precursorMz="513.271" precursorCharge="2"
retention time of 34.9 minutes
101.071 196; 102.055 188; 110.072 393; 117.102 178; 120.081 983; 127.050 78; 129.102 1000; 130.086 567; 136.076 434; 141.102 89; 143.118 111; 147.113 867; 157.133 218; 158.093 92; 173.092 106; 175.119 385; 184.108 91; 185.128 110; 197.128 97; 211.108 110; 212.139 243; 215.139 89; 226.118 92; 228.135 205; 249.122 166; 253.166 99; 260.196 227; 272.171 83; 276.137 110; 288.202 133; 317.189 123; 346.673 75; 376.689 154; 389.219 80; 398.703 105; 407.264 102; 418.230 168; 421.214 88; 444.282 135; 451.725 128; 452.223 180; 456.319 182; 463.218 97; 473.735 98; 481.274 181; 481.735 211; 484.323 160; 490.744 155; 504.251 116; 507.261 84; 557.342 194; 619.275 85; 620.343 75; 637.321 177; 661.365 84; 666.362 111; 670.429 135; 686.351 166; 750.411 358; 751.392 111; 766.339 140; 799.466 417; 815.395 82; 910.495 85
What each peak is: y1 +K at 147.113, y2 +I at 260.196, y3 +F at 407.264, y5 +DD at 637.321, y6 +L at 750.411, b2 +M[+15.9949]K at 276.137, b3 +L at 389.219, b4 +D at 504.251, b5 +D at 619.275, b6 +F at 766.339, y1-H2O at 129.102, y1-NH3 at 130.086, b2-CH4SO at 212.139, prec-CH4SO^2+ at 481.274, immonium F at 120.081
Assignment: M[+15.9949]KLDDFIK
Confidence: almost certain, 99%
Mods: oxidation on M1; Theoretical neutral mass: 1024.5263 Da; Matched intensity: 42%; Bonds covered: 6 of 7; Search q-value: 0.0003; Protein match: IQ motif and SEC7 domain-containing protein 2 (Iqsec2, Q5DU25); Position in protein: 896-903; Order not shown by the fragments: M1-K2

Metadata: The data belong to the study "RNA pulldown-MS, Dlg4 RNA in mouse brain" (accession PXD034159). The sample was taken from Mus musculus. Experimental condition: material: brain lysate; extract: RNA pulldown eluate (biotin elution). Proteins were cut into peptides with trypsin. Note that the instrument was Q Exactive HF.